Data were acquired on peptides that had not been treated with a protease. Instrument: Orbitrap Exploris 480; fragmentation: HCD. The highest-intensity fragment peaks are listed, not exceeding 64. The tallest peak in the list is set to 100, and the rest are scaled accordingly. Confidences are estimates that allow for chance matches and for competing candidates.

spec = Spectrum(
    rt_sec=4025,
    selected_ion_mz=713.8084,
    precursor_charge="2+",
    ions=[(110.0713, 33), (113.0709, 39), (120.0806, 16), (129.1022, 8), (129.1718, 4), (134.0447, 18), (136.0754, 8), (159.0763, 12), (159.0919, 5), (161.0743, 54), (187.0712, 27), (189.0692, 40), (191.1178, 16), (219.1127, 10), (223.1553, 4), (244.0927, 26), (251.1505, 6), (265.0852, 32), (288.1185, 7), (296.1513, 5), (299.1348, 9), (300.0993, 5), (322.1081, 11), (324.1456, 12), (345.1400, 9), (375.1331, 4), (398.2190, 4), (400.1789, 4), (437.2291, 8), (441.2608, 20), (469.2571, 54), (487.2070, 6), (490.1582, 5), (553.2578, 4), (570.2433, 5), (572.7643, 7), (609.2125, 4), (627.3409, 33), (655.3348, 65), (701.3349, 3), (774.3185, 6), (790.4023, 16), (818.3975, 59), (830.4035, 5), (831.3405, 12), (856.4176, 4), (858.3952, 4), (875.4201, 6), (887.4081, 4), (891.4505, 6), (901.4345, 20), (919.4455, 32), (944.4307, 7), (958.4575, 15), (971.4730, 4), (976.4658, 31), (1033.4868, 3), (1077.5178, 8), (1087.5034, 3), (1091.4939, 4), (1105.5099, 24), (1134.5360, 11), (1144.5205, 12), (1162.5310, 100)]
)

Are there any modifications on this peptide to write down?
Nope.

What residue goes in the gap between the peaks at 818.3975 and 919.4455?
The observed gap, 101.0480, agrees with the residue mass of threonine (T), 101.0477.

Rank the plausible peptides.
AFLHWYTGEGMD
Confidence: secure

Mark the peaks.
imm H = 110.07; imm F = 120.08; y1 = 134.04; imm Y = 136.08; internal-TG = 159.08; imm W = 159.09; internal-GM-CO = 161.07; internal-GE = 187.07; internal-GM = 189.07; a2 = 191.12; b2 = 219.11; internal-LH-CO = 223.16; internal-GEG = 244.09; internal-LH = 251.15; y2 = 265.09; internal-TGE = 288.12; internal-HW-CO = 296.15; y3 = 322.11; internal-HW = 324.15; internal-TGEG = 345.14; internal-GEGM = 375.13; internal-FLH = 398.22; internal-LHW = 437.23; a4 = 441.26; b4 = 469.26; internal-HWY = 487.21; y5-H2O = 490.16; b9++ = 553.26; b10-H2O++ = 572.76; y6 = 609.21; a5 = 627.34; b5 = 655.33; a6 = 790.40; b6 = 818.40; a7 = 891.45; b7-H2O = 901.43; b7 = 919.45; b8-H2O = 958.46; b8 = 976.47; a9 = 1077.52; b9-H2O = 1087.50; b9 = 1105.51; a10 = 1134.54; b10-H2O = 1144.52; b10 = 1162.53

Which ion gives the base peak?
What appears at m/z 1162.5310 is b10, namely the first 10 residues (AFLHWYTGEG), charge 1+.

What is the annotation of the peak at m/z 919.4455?
For m/z 919.4455, the assignment is b7: the first 7 residues (AFLHWYT), charge 1+.